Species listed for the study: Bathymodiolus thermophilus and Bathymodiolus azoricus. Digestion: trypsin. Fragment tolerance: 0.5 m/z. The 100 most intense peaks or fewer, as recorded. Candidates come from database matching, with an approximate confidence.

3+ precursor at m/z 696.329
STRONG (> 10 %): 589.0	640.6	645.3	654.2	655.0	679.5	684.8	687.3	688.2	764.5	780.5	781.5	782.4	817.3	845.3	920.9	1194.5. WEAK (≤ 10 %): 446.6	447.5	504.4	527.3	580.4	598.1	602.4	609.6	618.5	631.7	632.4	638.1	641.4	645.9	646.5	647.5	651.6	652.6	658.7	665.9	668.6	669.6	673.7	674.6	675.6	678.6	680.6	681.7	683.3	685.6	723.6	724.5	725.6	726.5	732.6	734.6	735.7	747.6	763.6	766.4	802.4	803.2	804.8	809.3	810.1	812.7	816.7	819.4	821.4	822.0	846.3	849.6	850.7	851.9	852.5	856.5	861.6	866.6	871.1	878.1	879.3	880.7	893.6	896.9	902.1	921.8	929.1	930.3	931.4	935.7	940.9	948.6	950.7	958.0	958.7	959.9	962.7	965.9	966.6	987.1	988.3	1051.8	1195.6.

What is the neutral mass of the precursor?
The m/z less the proton mass (1.00728), all multiplied by 3, is 2085.965 Da.

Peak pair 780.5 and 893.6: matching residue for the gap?
The observed gap, 113.1, agrees with the residue mass of leucine or isoleucine (L/I), 113.1.

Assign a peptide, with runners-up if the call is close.
FLENNYPDSNIGNYLDAK, high, 99%

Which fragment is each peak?
589.0 is b10-H2O++, 609.6 is y5, 618.5 is b5, 654.2 is y12++, 683.3 is b12++, 723.6 is y6, 735.7 is y13++, 764.5 is b6-NH3, 780.5 is y7, 893.6 is y8, 1194.5 is b10, 1195.6 is b10 iso1

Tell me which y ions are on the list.
y5, y6, y7, y8, y12 and y13.

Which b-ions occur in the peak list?
b5, b10 and b12.

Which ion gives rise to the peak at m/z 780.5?
Ion: y7. m/z: 780.5. Corresponds to the last 7 residues (GNYLDAK), charge 1+.